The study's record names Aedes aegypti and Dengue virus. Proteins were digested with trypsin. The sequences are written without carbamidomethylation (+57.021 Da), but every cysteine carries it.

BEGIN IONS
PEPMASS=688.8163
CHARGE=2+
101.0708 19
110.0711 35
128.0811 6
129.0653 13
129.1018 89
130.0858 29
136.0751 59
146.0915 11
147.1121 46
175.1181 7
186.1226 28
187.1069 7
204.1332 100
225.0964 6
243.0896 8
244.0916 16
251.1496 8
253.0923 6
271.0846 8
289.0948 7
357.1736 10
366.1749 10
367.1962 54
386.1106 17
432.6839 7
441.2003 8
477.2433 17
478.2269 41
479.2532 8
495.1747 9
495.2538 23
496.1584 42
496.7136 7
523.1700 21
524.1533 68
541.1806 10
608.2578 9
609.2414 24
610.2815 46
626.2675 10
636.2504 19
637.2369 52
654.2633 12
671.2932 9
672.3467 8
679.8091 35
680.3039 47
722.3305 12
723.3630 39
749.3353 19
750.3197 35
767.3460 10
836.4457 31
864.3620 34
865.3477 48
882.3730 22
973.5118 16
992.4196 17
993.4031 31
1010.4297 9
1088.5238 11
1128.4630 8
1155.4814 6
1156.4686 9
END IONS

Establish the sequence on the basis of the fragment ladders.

The 2+ precursor at m/z 688.8163 corresponds to a neutral mass of 1375.618 Da.

y ions in order from the C-terminus, measured from water plus a proton (19.018):
y1 147.1121: +128.0943 = K
y2 204.1332: +57.0211 = G
y3 367.1962: +163.0630 = Y
y4 495.2538: +128.0576 = Q
y5 610.2815: +115.0277 = D
y6 723.3630: +113.0815 = L/I
y7 836.4457: +113.0827 = L/I
y8 973.5118: +137.0661 = H
y9 1088.5238: +115.0120 = D
Delta mass, final y ion to intact peptide (MH+): 288.10 = a gap that fits C(+57.02) + Q (order open)

b ions, from the N-terminus, starting at a proton (1.007):
b2 289.0948: +288.0875 = a gap that fits C(+57.02) + Q (order open)
b4 541.1806: +252.0858 = a gap that fits D + H (order open)
b5 654.2633: +113.0827 = L/I
b6 767.3460: +113.0827 = L/I
b7 882.3730: +115.0270 = D
b8 1010.4297: +128.0567 = Q
From the final b ion to the whole peptide (MH+ minus water): 348.19 = a gap that this step does not resolve

So far the sequence reads <288.0875>DHLLDQYGK, with masses in place of the unread parts. L = Leu or Ile.

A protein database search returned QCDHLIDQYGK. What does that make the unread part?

288.0875 Da is QC[Carbamidomethyl], whose residues add up to 288.089.
The peptide's calculated mass is 1375.619 Da.

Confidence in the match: 99%
Labelled peaks: {"204.13": "y(2)", "129.10": "y(1)-H2O", "524.15": "b(4)-NH3", "136.08": "immonium Y", "367.20": "y(3)", "637.24": "b(5)-NH3", "865.35": "b(7)-NH3", "680.30": "parent-NH3++", "610.28": "y(5)", "147.11": "y(1)", "478.23": "y(4)-NH3", "723.36": "y(6)", "679.81": "parent-H2O++", "750.32": "b(6)-NH3", "110.07": "immonium H", "864.36": "b(7)-H2O", "836.45": "y(7)", "993.40": "b(8)-NH3", "130.09": "y(1)-NH3", "186.12": "y(2)-H2O", "495.25": "y(4)", "882.37": "b(7)", "523.17": "b(4)-H2O", "636.25": "b(5)-H2O", "101.07": "a(1)", "749.34": "b(6)-H2O", "477.24": "y(4)-H2O", "992.42": "b(8)-H2O", "386.11": "b(3)-H2O", "244.09": "int DQ", "973.51": "y(8)", "654.26": "b(5)", "1088.52": "y(9)", "767.35": "b(6)", "366.17": "int DHL", "626.27": "a(5)", "541.18": "b(4)", "357.17": "int IDQ", "1156.47": "b(9)-NH3", "1010.43": "b(8)", "271.08": "b(2)-H2O", "251.15": "int HL", "187.11": "y(2)-NH3", "496.71": "b(8)-H2O++", "432.68": "b(7)-H2O++", "289.09": "b(2)", "225.10": "int DH-CO", "253.09": "int DH", "1155.48": "b(9)-H2O"}